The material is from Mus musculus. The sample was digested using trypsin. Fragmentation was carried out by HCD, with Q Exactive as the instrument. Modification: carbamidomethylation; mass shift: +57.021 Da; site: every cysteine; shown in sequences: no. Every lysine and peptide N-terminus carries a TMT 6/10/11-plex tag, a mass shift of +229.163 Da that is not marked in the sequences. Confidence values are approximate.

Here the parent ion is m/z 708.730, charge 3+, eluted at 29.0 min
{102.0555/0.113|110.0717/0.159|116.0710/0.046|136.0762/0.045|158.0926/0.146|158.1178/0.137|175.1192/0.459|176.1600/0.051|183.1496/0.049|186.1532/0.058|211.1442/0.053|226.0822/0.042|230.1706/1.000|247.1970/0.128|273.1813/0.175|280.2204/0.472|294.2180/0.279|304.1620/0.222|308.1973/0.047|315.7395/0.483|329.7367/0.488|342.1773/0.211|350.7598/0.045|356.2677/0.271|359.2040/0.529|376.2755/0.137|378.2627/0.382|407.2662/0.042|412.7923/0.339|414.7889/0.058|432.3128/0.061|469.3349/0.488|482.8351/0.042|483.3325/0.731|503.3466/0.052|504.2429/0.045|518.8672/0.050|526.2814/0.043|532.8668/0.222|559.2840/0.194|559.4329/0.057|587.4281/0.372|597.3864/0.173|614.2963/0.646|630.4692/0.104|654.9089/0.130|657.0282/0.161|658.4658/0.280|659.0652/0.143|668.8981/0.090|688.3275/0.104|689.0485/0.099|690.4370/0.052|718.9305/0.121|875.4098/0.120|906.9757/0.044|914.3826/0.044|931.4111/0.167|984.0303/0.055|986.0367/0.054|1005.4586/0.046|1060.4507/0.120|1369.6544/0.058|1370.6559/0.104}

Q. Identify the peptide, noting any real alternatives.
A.
* KAPPLVENEEAEPSR | 0.99

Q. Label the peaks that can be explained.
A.
tag ion: 230.17
b(5)++: 483.33
y(3): 359.20
b(2)++: 329.74
y(1): 175.12
b(3)++: 378.26
b(1): 587.43
b(2): 658.47
b(1)++: 294.22
b(6)++: 532.87
y(3)-NH3: 342.18
y(5): 559.28
b(7)++: 597.39
y(8): 931.41
y(1)-NH3: 158.09
b(9)++: 718.93
y(9): 1060.45
imm. E: 102.06
y(6): 688.33
a(2): 630.47
y(12): 1369.65
a(1): 559.43
internal PL: 211.14
internal PL-CO: 183.15
internal PPL: 308.20
y(8)-NH3: 914.38
internal PPLV: 407.27

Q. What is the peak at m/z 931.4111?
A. Assignment for m/z 931.4111: y(8), i.e. the last 8 residues (NEEAEPSR), charge 1+.

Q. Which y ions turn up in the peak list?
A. y1, y3, y5, y6, y8, y9 and y12.

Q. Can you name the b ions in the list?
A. b1, b2, b3, b5, b6, b7 and b9.